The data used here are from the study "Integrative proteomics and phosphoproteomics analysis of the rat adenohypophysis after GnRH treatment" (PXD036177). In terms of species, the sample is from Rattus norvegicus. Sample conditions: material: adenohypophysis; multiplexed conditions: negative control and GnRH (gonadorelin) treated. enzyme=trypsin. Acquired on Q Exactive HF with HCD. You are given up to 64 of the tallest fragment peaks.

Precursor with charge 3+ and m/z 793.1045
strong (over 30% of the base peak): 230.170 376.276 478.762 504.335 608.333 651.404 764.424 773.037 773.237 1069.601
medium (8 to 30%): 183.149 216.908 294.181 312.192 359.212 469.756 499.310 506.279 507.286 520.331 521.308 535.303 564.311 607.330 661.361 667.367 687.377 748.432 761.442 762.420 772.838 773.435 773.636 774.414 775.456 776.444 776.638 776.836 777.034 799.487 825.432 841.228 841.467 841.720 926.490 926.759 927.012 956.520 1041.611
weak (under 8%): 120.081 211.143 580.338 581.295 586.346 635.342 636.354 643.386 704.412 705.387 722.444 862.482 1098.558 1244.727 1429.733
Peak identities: y1 at 376.276, y3 at 520.331, y4 at 667.367, y6 at 825.432, y7 at 926.490, y9 at 1098.558, b7 at 956.520, b7++ at 478.762, b8 at 1069.601, b8++ at 535.303, y5-CH4SO at 704.412, y6-CH4SO at 761.442, y7-CH4SO at 862.482, y14-H2O++ at 774.414, b7-H2O++ at 469.756, a8 at 1041.611, PIT-H2O internal at 294.181, PIT internal at 312.192, immonium F at 120.081, tag ion at 230.170
Assignment: (+229.16)-IQHGFSGIPITATGTM(+15.99)GSK(+229.16)
Confidence: 90%
Mods: a TMT 6/10/11-plex tag on the N-terminus, oxidation on M16 and a TMT 6/10/11-plex tag on K19
Elemental formula: C99[13C]8H175N25[15N]2O31S
Theoretical neutral mass: 2376.2877 Da
Precursor mass error: +1.7 ppm
Explained intensity: 34%
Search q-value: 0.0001
Protein: Inosine-5'-monophosphate dehydrogenase 1 (Impdh1, D3ZLZ7)
Residues: 135-153
Measured neutral mass: 2376.292 Da
Order not shown by the fragments: I1-G7, P9-I10, T11-A12, G14-T15, G17-S18